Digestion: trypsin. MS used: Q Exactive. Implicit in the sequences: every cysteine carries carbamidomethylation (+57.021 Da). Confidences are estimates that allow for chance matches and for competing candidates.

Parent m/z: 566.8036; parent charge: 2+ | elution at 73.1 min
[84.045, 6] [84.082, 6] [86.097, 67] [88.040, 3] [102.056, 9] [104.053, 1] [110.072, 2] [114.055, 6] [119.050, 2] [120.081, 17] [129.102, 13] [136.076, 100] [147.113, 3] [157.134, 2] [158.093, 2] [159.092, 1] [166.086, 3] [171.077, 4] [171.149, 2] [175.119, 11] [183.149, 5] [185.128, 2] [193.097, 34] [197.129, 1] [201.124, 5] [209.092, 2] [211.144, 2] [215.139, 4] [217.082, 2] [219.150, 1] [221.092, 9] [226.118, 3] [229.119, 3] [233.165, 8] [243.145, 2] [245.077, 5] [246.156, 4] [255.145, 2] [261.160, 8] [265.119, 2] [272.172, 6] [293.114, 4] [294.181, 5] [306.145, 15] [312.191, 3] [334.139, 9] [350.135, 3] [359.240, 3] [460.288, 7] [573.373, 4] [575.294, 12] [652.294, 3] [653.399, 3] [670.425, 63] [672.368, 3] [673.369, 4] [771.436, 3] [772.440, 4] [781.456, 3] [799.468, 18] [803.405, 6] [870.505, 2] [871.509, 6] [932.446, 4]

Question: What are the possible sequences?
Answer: (+42.01)-AGYEPLTLAR (0.99)

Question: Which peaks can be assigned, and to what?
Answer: y1 +R 175.12, y2 +A 246.16, y3 +L 359.24, y4 +T 460.29, y5 +L 573.37, y6 +P 670.43, y7 +E 799.47, b1 +(+42.01)-A 114.06, b2 +G 171.08, b3 +Y 334.14, y1-NH3 158.09, y6-NH3 653.40, y7-H2O 781.46, a3 306.15, int(LA-CO) 157.13, int(PL-CO) 183.15, int(LA) 185.13, int(GY-CO) 193.10, int(LT-H2O) 197.13, int(PL) 211.14, int(LT) 215.14, int(GY) 221.09, int(YE-CO) 265.12, int(YE) 293.11, int(PLT-H2O) 294.18, int(PLT) 312.19, int(GYE) 350.14, immonium E-H2O 84.05, immonium L/I 86.10, immonium E 102.06, immonium Y 136.08

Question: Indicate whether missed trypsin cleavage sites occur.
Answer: Missed sites: 0.

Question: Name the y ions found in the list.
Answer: y1, y2, y3, y4, y5, y6 and y7.

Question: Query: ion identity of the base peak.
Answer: Assignment for m/z 136.076: immonium Y, i.e. the immonium ion of tyrosine.